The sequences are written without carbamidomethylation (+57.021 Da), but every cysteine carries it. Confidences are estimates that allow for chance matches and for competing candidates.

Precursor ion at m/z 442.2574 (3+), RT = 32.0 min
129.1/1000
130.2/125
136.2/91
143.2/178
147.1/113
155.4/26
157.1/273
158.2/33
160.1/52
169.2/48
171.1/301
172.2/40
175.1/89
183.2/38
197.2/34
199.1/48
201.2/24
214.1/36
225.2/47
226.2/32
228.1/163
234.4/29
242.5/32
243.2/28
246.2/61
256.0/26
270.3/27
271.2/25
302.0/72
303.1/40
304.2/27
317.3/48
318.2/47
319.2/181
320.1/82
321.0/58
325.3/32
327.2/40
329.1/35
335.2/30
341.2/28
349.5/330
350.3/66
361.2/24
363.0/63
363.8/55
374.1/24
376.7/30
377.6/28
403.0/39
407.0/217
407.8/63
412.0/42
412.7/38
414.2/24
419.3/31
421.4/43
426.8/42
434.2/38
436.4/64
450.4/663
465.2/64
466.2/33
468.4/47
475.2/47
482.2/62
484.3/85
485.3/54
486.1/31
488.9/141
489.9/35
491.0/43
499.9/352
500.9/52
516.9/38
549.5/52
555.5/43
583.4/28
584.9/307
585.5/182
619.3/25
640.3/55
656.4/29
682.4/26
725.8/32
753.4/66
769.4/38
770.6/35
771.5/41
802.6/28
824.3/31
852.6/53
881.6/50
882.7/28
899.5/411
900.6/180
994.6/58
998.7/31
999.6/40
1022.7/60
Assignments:
m/z 147.1: y1 +K
m/z 317.3: y3 +GI
m/z 802.6: y7
m/z 899.5: y8 +P
m/z 450.4: y8++
m/z 499.9: y9++ +V
m/z 584.9: y11++ +AV
m/z 157.1: b2 +GV
m/z 228.1: b3 +A
m/z 327.2: b4 +V
m/z 129.1: a2 or y1-H2O
m/z 900.6: y8 M+1
Candidates, best first:
  GVAVVPERAEGIK, 99%
Formula: C58H101N17O18
Monoisotopic mass: 1323.7510 Da
Precursor error: -0.5 ppm
Bond coverage: 7 of 12
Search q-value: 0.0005
Taxon: Methylorubrum extorquens
Order not fixed by the main ion series: G1-V2, E7-E10, G11-I12

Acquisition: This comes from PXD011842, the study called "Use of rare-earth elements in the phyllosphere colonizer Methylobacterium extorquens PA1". organism=Methylorubrum extorquens PA1. Sample conditions: strain: PA1; material: bacterial cells. Digested with trypsin. Instrument: Orbitrap Fusion (fragmentation by HCD). Expect fragment mass errors of up to 0.5 m/z.